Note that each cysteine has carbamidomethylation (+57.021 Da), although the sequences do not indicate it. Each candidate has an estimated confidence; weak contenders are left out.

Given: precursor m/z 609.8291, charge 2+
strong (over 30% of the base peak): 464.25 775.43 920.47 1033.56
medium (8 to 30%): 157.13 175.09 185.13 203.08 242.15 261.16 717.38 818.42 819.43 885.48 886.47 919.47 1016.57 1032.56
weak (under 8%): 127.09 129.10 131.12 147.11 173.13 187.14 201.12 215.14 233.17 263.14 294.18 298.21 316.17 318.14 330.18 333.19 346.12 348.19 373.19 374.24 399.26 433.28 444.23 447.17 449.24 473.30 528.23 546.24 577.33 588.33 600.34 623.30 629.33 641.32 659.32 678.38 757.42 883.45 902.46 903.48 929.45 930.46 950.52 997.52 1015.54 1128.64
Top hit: AMLQPTIPGYK (prob. 99%)
PTMs: none
Precursor mass error: -3.4 ppm
Explained intensity: 47%
Backbone bonds with an ion: 7 of 10
Species: Schaalia odontolytica
Measured neutral mass: 1217.644 Da
Peptide ends: one end was not made by the enzyme
Assignments:
* 129.10 = y1-H2O+
* 147.11 = y1+
* 175.09 = a2+
* 187.14 = internal TI-CO
* 203.08 = b2+
* 215.14 = internal TI
* 242.15 = internal LQ
* 316.17 = b3+
* 318.14 = internal PGY
* 373.19 = internal MLQ
* 444.23 = b4+
* 464.25 = y4+
* 577.33 = y5+
* 629.33 = internal PTIPGY
* 678.38 = y6+
* 757.42 = y7-H2O+
* 775.43 = y7+
* 885.48 = y8-H2O+
* 886.47 = y8-NH3+
* 1016.57 = y9+

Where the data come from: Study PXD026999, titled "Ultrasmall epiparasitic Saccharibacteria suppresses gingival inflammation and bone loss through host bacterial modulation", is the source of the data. The sample was sourced from Schaalia odontolytica. Cells grown 24 h in BHI; SDS boiling, freeze-thaw and washes to purify cell walls; mutanolysin release of cell wall proteins; FASP trypsin digestion; C18 cleanup; nanoLC-MS/MS on Orbitrap Fusion. Enzymatic digestion was performed using trypsin. MS/MS acquired on Orbitrap Fusion.